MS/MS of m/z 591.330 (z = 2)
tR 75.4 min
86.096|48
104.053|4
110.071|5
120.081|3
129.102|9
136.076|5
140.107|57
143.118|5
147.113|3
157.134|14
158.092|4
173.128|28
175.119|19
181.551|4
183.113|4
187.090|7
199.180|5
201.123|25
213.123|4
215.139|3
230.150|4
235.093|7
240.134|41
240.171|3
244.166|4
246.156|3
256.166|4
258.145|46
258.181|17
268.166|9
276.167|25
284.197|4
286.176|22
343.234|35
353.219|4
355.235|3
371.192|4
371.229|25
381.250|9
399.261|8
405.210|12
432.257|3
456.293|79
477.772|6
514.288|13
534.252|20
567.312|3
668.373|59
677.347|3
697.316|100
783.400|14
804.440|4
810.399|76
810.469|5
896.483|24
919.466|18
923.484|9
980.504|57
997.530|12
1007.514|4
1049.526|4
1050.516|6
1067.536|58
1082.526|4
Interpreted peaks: imm L/I = 86.10, a1 = 157.13, y1-NH3 = 158.09, y1 = 175.12, a2 = 258.18, b2-H2O = 268.17, b2 = 286.18, b3-H2O = 381.25, b3 = 399.26, y4 = 456.29, b4 = 514.29, y6 = 668.37, y7 = 783.40, y8 = 896.48, y9-NH3 = 980.50, y9 = 997.53
First choice: K[Propionyl]TLDPDPAIR
Confidence in the match: 90%
Close rivals: n/a
Modified residues: propionylation on K1; Intensity explained: 36%; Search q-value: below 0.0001; Measured neutral mass: 1180.645 Da; Order not shown by the fragments: P5-D6, P7-I9

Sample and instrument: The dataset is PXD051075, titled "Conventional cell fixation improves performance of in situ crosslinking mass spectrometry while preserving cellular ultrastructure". Organisms in this study: Escherichia coli and Homo sapiens. Live, formaldehyde-fixed or fixed+permeabilized A549 cells labeled with 1 mM NHS ester for 30 min, Tris-quenched, formaldehyde reversed by boiling, SP3 cleanup, trypsin digest, C18 ZipTip; nanoLC C18 50 cm, Orbitrap Eclipse DDA stepped HCD. Conditions of this sample: strain: A549; material: cells; treatment: no fixation; dose: 1 mM labeling reagent; time: 30 min labeling; medium: Ham's F-12K with 10% FBS. The peptides result from digestion with trypsin. Recorded with HCD fragmentation (instrument: Orbitrap Eclipse).